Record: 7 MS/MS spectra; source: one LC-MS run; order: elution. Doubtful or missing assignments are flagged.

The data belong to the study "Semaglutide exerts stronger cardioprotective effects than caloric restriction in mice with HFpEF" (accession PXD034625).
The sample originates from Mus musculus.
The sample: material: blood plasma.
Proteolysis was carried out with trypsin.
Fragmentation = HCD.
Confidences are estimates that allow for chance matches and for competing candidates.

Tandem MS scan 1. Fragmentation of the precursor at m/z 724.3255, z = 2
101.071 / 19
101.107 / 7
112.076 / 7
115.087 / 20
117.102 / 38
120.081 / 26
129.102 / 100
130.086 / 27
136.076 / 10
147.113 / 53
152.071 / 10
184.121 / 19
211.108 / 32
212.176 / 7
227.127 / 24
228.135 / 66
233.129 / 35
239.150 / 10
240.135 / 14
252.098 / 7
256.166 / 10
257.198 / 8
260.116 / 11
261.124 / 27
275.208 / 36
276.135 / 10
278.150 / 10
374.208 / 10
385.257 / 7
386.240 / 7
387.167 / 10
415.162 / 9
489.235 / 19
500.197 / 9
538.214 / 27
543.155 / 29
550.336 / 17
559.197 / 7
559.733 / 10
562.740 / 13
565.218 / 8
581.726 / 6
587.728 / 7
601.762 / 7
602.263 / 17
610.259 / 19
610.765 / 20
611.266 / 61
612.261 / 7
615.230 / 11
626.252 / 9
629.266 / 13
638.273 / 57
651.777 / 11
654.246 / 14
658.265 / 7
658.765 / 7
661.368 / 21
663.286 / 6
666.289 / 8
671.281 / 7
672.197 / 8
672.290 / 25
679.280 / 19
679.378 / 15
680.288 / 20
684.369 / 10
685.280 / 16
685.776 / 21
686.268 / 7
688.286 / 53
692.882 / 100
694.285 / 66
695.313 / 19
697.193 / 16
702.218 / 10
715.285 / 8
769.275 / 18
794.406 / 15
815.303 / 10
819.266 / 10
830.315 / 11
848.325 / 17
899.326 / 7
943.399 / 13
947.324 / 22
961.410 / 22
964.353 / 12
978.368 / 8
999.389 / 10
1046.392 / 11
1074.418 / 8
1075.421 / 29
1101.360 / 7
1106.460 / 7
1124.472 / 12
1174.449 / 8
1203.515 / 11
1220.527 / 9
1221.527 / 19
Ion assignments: none made
Putative peptide: no peptide assigned
Observed mass: 1446.636 Da

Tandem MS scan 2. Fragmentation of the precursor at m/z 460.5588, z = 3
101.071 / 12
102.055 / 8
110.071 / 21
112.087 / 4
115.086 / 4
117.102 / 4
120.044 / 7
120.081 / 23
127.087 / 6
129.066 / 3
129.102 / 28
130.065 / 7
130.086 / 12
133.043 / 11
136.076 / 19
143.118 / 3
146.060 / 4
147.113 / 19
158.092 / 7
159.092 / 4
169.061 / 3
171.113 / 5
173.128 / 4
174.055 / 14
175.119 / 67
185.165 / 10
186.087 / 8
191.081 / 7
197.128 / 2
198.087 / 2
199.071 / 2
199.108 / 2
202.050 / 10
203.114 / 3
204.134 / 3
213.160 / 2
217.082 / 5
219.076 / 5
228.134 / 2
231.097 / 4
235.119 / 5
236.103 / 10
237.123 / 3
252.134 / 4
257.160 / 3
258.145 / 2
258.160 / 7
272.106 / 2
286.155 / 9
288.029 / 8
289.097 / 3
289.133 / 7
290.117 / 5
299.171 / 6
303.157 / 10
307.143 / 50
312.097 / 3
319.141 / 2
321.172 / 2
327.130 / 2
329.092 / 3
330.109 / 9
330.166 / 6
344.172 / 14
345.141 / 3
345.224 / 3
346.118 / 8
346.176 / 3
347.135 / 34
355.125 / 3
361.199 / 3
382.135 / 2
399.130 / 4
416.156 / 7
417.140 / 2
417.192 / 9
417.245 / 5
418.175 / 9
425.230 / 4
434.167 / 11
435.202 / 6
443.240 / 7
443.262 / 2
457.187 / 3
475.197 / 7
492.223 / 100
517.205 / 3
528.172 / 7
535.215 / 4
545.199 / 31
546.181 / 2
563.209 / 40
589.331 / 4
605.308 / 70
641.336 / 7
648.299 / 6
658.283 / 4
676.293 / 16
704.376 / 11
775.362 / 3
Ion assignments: 147.113 y1 +K | 307.143 y2 +C(+57.02) | 435.202 y3 +Q | 492.223 y4 +G | 605.308 y5 +I | 303.157 y5 2+ | 704.376 y6 +V | 347.135 b2 +W(+31.99)Q | 434.167 b3 +S | 563.209 b4 +E | 676.293 b5 +I | 775.362 b6 +V | 129.102 y1-H2O | 130.086 y1-NH3 | 289.133 y2-H2O | 290.117 y2-NH3 | 417.192 y3-H2O | 418.175 y3-NH3 | 475.197 y4-NH3 | 330.109 b2-NH3 | 416.156 b3-H2O | 417.140 b3-NH3 | 545.199 b4-H2O | 546.181 b4-NH3 | 658.283 b5-H2O | 191.081 a1 | 319.141 a2 | 535.215 a4 | 648.299 a5 | 143.118 IG-CO internal | 158.092 GQ-CO internal | 171.113 IG internal | 185.165 IV-CO internal | 186.087 GQ internal | 199.071 SE-H2O internal | 213.160 IV internal | 217.082 SE internal | 289.097 QC(+57.02) internal | 299.171 IGQ internal | 327.130 QSE-H2O internal | 330.166 SEI internal | 345.141 QSE internal | 346.118 GQC(+57.02) internal | 101.071 imm Q | 102.055 imm E | 133.043 imm C(cam) | 159.092 imm W
Putative peptide: W(+31.99)QSEIVIGQC(+57.02)K
Probability: 0.90
Observed mass: 1378.655 Da

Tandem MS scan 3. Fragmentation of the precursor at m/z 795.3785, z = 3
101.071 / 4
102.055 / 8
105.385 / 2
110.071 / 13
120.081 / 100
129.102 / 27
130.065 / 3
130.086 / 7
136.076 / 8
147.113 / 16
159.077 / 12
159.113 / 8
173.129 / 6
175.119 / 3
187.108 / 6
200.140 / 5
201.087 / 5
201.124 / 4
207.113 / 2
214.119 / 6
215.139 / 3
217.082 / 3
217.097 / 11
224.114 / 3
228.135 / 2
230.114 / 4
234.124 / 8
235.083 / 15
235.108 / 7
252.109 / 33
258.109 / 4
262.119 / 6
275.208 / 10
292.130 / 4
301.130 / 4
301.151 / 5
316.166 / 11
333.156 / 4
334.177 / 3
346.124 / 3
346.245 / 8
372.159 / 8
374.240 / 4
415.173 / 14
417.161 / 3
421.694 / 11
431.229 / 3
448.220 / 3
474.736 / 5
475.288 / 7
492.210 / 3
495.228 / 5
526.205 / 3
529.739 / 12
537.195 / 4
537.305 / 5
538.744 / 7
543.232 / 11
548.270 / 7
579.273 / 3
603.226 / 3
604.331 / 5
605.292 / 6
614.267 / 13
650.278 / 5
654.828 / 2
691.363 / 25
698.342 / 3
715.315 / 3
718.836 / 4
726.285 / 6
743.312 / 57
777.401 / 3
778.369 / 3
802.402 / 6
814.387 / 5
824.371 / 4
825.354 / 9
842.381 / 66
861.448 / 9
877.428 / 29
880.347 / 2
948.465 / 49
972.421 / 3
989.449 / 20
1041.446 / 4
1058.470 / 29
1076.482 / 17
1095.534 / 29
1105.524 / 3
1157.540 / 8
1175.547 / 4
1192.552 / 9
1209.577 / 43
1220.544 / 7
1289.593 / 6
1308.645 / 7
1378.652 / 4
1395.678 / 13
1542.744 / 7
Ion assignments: 147.113 y1 +K | 275.208 y2 +K | 346.245 y3 +A | 475.288 y4 +E | 604.331 y5 +E | 691.363 y6 +S | 877.428 y7 +E(+57.02) | 948.465 y8 +A | 474.736 y8 2+ | 1095.534 y9 +F | 548.270 y9 2+ | 1209.577 y10 +N | 605.292 y10 2+ | 1308.645 y11 +V | 654.828 y11 2+ | 1395.678 y12 +S | 698.342 y12 2+ | 1542.744 y13 +F | 252.109 b2 +NH | 415.173 b3 +Y | 543.232 b4 +Q | 614.267 b5 +A | 743.312 b6 +E | 372.159 b6 2+ | 842.381 b7 +V | 421.694 b7 2+ | 989.449 b8 +F | 495.228 b8 2+ | 1076.482 b9 +S | 538.744 b9 2+ | 1175.547 b10 +V | 1289.593 b11 +N | 718.836 b12 2+ +F | 129.102 y1-H2O | 130.086 y1-NH3 | 1192.552 y10-NH3 | 1378.652 y12-NH3 | 235.083 b2-NH3 | 526.205 b4-NH3 | 726.285 b6-NH3 | 824.371 b7-H2O | 825.354 b7-NH3 | 972.421 b8-NH3 | 1058.470 b9-H2O | 529.739 b9-H2O 2+ | 1157.540 b10-H2O | 579.273 b10-H2O 2+ | 224.114 a2 | 715.315 a6 | 814.387 a7 | 159.113 SV-CO internal | 187.108 SV internal | 200.140 AK internal | 201.087 AE internal | 207.113 FS-CO internal | 214.119 VN internal | 217.082 SE internal | 217.097 FS-H2O internal | 230.114 AE(+57.02)-CO internal | 234.124 NF-CO internal | 235.108 FS internal | 258.109 AE(+57.02) internal | 262.119 NF internal | 292.130 YQ internal | 301.130 HY internal | 301.151 SVN internal | 316.166 VFS-H2O internal | 333.156 NFA internal | 334.177 VFS internal | 346.124 SEE internal | 417.161 SEEA internal | 448.220 FSVN internal | 492.210 YQAE internal | 101.071 imm Q | 102.055 imm E | 110.071 imm H | 120.081 imm F | 136.076 imm Y
Putative peptide: NHYQAEVFSVNFAE(+57.02)SEEAKK
Probability: 0.75
Observed mass: 2383.114 Da

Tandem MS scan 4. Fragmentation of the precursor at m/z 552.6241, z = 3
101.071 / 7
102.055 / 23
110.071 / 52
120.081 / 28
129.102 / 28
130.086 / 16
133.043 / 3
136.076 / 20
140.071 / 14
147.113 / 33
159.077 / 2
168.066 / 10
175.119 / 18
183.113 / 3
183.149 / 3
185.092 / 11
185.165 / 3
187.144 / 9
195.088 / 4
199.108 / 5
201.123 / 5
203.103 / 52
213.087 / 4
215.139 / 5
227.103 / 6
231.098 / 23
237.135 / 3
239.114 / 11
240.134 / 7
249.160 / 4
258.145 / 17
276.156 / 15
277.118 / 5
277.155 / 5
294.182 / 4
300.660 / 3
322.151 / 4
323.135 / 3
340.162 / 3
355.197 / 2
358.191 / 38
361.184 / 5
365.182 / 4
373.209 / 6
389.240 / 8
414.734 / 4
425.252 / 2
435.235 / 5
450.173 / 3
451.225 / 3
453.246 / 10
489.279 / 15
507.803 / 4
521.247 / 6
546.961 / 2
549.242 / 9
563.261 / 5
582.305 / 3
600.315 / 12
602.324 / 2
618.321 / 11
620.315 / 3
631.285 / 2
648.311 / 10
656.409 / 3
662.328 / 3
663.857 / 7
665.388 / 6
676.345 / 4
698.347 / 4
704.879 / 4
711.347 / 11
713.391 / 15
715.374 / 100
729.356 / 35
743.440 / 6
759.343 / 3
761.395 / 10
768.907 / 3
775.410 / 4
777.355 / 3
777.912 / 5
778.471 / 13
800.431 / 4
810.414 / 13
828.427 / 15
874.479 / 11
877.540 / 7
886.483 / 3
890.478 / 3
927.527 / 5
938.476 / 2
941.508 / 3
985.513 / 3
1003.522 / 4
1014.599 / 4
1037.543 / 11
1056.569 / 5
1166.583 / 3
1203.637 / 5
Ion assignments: 147.113 y1 +K | 276.156 y2 +E | 389.240 y3 +I | 665.388 y5 +IY | 778.471 y6 +L | 877.540 y7 +V | 1014.599 y8 +H | 507.803 y8 2+ | 663.857 y11 2+ +N(-17.03)TN | 713.391 y12 2+ +V | 777.912 y13 2+ +E | 231.098 b2 +TE | 129.102 y1-H2O | 130.086 y1-NH3 | 258.145 y2-H2O | 704.879 y12-NH3 2+ | 768.907 y13-H2O 2+ | 213.087 b2-H2O | 203.103 a2 | 450.173 N(-17.03)TNH internal | 102.055 imm E | 110.071 imm H | 136.076 imm Y
Putative peptide: TEVN(-17.03)TNHVLIYIEK
Probability: 0.40
Competing matches: TEVNTN(-17.03)HVLIYIEK, 0.35
Observed mass: 1654.850 Da

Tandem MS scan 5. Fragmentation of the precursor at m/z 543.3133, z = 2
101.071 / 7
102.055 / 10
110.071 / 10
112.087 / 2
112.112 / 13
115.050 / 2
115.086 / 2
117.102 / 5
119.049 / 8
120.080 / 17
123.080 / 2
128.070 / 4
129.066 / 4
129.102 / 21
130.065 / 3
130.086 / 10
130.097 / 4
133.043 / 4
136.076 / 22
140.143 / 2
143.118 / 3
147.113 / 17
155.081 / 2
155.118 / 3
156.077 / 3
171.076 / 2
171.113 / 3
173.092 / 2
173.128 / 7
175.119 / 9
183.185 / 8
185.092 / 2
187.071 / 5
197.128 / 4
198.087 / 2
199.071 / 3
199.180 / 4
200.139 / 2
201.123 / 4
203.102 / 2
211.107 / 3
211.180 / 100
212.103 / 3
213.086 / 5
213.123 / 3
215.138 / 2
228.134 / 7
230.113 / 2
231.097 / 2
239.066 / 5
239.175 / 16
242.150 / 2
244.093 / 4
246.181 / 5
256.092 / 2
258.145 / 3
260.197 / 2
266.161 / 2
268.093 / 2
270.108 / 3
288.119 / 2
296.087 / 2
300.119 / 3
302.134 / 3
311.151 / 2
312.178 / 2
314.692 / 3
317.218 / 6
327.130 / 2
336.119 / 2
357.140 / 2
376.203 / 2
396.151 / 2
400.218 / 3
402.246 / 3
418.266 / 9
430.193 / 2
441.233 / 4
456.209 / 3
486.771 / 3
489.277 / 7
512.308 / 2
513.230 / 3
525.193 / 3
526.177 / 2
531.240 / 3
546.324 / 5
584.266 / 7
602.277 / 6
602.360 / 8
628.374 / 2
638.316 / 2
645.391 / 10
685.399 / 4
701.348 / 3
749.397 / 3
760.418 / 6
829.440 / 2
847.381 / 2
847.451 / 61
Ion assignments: 147.113 y1 +K | 246.181 y2 +V | 317.218 y3 +A | 418.266 y4 +T | 546.324 y5 +Q | 645.391 y6 +V | 760.418 y7 +D | 847.451 y8 +S | 239.175 b2 +(+26.02)-LV | 441.233 b4 +SD | 129.102 y1-H2O | 130.086 y1-NH3 | 829.440 y8-H2O | 112.112 a1 | 211.180 a2 | 143.118 AV-CO internal | 155.081 TA-H2O internal | 171.113 AV internal | 173.092 TA internal | 200.139 VQ-CO internal | 212.103 QT-H2O internal | 228.134 VQ internal | 230.113 QT internal | 302.134 VSD internal | 400.218 VQTA internal | 430.193 SDVQ internal | 101.071 imm Q
Putative peptide: (+26.02)-LVSDVQTAVK
Probability: 0.65
Observed mass: 1084.612 Da

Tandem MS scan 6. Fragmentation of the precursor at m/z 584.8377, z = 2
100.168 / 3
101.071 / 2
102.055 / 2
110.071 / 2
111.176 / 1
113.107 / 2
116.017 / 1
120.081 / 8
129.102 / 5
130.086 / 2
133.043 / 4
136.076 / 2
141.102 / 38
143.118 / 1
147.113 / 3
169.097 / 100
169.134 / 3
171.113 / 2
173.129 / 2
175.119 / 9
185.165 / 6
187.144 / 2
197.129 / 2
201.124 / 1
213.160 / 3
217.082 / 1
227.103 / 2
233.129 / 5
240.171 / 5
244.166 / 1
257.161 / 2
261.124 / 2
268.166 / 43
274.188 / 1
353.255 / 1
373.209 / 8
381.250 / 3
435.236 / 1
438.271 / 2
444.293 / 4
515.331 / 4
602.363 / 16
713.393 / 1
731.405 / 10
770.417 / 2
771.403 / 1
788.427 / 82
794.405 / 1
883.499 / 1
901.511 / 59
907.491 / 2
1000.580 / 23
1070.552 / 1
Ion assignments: 175.119 y1 +R | 274.188 y2 +V | 444.293 y4 +GL | 515.331 y5 +A | 602.363 y6 +S | 731.405 y7 +E | 788.427 y8 +G | 901.511 y9 +L | 1000.580 y10 +V | 169.097 b2 +(+26.02)-AA | 268.166 b3 +V | 381.250 b4 +L | 438.271 b5 +G | 257.161 y2-NH3 | 713.393 y7-H2O | 770.417 y8-H2O | 771.403 y8-NH3 | 883.499 y9-H2O | 141.102 a2 | 240.171 a3 | 353.255 a4 | 143.118 AV-CO internal | 171.113 AV internal | 185.165 VL-CO internal | 213.160 VL internal | 217.082 ES internal | 102.055 imm E
Putative peptide: (+26.02)-AAVLGESAGLVR
Probability: 0.85
Observed mass: 1167.661 Da

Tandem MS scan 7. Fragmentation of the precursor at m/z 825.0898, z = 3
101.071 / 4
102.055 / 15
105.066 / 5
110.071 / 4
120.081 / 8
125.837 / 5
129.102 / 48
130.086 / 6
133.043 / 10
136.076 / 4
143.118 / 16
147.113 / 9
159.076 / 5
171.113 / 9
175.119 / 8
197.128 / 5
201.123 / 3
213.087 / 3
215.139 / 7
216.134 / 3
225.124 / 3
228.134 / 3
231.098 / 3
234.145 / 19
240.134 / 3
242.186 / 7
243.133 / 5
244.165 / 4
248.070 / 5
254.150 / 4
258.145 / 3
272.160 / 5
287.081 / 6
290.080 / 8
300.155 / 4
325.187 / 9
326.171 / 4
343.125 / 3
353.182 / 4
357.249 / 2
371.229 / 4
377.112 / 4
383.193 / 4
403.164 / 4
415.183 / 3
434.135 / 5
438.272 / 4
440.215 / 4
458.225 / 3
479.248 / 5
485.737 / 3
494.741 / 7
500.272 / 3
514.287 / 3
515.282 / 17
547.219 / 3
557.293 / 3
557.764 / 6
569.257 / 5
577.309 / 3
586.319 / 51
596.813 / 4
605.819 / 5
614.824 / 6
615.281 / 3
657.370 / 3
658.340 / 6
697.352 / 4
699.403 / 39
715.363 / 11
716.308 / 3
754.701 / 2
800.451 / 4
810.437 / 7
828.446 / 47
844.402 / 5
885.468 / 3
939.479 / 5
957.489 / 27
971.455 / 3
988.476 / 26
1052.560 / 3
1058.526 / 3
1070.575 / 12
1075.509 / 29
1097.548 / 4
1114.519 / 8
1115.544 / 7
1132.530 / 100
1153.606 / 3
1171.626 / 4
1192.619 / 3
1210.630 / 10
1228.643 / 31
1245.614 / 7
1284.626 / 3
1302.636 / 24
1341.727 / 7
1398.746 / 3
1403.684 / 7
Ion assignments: 147.113 y1 +K | 234.145 y2 +S | 515.282 y5 +N(-17.03)AL | 258.145 y5 2+ | 586.319 y6 +A | 699.403 y7 +I | 988.476 y9 +C(+57.02)E | 494.741 y9 2+ | 1075.509 y10 +S | 1132.530 y11 +G | 1245.614 y12 +I | 1302.636 y13 +G | 1403.684 y14 +T | 242.186 b2 +IK | 371.229 b3 +E | 500.272 b4 +E | 557.293 b5 +G | 658.340 b6 +T | 715.363 b7 +G | 828.446 b8 +I | 957.489 b9 +E | 479.248 b9 2+ | 1070.575 b10 +L | 1171.626 b11 +T | 1228.643 b12 +G | 614.824 b12 2+ | 1341.727 b13 +I | 1398.746 b14 +G | 129.102 y1-H2O | 130.086 y1-NH3 | 216.134 y2-H2O | 201.123 y4-NH3 2+ | 971.455 y9-NH3 | 485.737 y9-H2O 2+ | 1114.519 y11-H2O | 557.764 y11-H2O 2+ | 1284.626 y13-H2O | 697.352 b7-H2O | 810.437 b8-H2O | 939.479 b9-H2O | 1052.560 b10-H2O | 1153.606 b11-H2O | 577.309 b11-H2O 2+ | 1210.630 b12-H2O | 605.819 b12-H2O 2+ | 800.451 a8 | 143.118 GI-CO internal | 159.076 GT internal | 171.113 GI internal | 197.128 LT-H2O internal | 215.139 LT internal | 225.124 IE-H2O internal | 228.134 GIG internal | 243.133 IE internal | 248.070 SC(+57.02) internal | 254.150 TGI-H2O internal | 272.160 TGI internal | 290.080 C(+57.02)E internal | 300.155 GIE internal | 353.182 IAN(-17.03)A internal | 377.112 SC(+57.02)E internal | 403.164 C(+57.02)EI internal | 434.135 GSC(+57.02)E internal | 102.055 imm E | 133.043 imm C(cam)
Putative peptide: IKEEGTGIELTGIGSC(+57.02)EIAN(-17.03)ALSK
Probability: 0.70
Observed mass: 2472.248 Da